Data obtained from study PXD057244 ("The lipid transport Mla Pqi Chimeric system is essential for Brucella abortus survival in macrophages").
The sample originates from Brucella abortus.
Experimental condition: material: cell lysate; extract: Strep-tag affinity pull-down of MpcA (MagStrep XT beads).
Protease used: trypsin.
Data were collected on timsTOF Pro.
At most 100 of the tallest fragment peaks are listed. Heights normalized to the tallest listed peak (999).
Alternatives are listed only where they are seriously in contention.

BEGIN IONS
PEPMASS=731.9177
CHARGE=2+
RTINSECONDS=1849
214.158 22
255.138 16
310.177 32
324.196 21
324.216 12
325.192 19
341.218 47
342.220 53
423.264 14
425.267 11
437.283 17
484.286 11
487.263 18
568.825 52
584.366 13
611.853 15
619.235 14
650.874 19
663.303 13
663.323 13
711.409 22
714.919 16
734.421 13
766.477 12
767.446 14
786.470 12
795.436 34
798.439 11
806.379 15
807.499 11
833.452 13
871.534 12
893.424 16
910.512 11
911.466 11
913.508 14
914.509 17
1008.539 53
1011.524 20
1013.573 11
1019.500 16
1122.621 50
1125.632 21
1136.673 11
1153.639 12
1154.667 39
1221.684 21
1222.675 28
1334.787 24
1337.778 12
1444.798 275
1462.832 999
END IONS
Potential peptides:
1. QLVIVDRSELYK (prob. 0.99)
Monoisotopic mass: 1461.8191 Da; Share of listed intensity explained: 60%; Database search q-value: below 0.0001; Organism: Brucella abortus
Fragment matches: a2+ (214.158); y2+ (310.177); b3-NH3+ (324.196); b3+ (341.218); y3+ (423.264); b4-NH3+ (437.283); b10-NH3++ (568.825); y6+ (795.436); y7-NH3+ (893.424); y9+ (1122.621); b10+ (1153.639); y10+ (1221.684); y11+ (1334.787); precursor+ (1462.832)